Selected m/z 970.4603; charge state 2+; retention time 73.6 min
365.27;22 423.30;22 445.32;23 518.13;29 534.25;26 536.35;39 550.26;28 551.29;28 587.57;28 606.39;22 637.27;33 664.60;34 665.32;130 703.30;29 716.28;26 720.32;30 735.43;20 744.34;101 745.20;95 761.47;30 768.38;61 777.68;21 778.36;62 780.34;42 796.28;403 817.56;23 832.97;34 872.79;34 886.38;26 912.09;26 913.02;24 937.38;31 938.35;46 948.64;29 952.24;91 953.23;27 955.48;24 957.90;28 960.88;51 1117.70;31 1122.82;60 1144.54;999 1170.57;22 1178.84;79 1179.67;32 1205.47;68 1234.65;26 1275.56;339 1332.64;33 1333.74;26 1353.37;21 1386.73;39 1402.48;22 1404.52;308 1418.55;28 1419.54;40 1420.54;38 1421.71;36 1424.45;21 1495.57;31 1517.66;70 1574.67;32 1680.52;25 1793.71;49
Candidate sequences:
#1 GFAFIEMPDDTEAANAIK, probability 99%
Modifications: none
Formula: C86H130N20O29S
Calculated monoisotopic mass: 1938.9033 Da
Precursor error: +1.4 ppm
Bond coverage: 9 of 17
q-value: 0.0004
Measured neutral mass: 1938.906 Da
Order not fixed by the main ion series: G1-A3, P8-T11, E12-A13, N15-I17
Identified fragments:
y4+: 445.32
y7+: 716.28
y11+: 1144.54
y12+: 1275.56
y13+: 1404.52
y14+: 1517.66
y15++: 832.97
b4+: 423.30
b5+: 536.35
b6+: 665.32
b7+: 796.28
b13+: 1424.45
b14+: 1495.57
b17+: 1793.71
b7-H2O+: 778.36
a6+: 637.27
a7+: 768.38

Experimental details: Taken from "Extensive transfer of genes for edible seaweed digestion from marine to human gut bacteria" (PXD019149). The sample analysed here came from Bacteroides thetaiotaomicron. The sample: strain: 3731. Digestion: trypsin. Acquired on LTQ Orbitrap Classic with CID. Fragment masses are of low resolution, good to about 0.5 m/z.